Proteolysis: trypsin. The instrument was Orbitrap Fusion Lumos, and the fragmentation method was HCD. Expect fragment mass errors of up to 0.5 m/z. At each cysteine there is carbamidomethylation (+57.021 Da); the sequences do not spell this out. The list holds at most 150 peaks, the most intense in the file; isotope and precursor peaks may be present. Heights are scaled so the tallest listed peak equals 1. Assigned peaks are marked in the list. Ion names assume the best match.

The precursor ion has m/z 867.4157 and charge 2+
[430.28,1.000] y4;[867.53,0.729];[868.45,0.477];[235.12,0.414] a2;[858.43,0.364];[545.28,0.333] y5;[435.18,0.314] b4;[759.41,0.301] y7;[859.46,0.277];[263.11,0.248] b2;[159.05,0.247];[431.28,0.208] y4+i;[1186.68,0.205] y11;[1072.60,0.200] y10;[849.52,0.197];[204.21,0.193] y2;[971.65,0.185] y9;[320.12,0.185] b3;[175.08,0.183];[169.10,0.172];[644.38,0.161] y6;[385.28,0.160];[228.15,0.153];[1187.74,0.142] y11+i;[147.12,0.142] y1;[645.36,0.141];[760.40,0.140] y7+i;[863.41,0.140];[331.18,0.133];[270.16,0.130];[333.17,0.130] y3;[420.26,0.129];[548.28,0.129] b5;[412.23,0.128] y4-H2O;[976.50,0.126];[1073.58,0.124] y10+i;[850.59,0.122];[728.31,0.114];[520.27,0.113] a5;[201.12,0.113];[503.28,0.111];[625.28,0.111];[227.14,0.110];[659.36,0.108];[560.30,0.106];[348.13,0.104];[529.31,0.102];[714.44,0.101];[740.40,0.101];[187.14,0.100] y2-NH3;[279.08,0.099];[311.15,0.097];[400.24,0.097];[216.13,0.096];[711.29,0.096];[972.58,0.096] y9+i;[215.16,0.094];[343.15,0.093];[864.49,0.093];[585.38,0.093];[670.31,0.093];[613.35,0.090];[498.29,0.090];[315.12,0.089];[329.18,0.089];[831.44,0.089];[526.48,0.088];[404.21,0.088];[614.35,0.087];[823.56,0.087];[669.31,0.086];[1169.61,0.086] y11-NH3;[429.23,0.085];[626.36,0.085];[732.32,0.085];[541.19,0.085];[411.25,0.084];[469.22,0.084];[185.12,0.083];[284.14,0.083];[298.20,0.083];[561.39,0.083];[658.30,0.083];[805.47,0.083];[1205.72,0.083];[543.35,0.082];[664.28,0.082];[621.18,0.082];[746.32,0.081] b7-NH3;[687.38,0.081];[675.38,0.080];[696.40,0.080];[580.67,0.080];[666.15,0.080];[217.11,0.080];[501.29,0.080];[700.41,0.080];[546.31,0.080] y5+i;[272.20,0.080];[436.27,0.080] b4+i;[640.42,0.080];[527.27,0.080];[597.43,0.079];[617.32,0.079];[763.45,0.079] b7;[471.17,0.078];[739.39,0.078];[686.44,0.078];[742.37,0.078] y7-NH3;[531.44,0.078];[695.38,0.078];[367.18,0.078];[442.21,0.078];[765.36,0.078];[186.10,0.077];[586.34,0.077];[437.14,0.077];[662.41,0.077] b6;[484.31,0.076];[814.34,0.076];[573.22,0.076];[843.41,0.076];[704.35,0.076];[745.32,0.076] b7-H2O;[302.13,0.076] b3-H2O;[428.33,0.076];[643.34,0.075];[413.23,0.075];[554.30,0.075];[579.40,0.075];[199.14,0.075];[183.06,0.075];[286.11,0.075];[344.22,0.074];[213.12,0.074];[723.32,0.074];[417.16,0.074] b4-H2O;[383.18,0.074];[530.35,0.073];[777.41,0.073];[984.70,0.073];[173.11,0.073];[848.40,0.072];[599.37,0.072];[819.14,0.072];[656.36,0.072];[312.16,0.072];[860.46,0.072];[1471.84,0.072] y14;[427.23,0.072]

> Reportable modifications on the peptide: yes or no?
No modifications to list.

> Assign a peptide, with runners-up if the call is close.
DFGDLNTLVDVDPEGK
Confidence: high
Runners-up: none close

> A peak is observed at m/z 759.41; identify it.
At m/z 759.41: y7, corresponding to the last 7 residues (DVDPEGK), charge 1+.

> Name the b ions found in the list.
b2, b3, b4, b5, b6 and b7.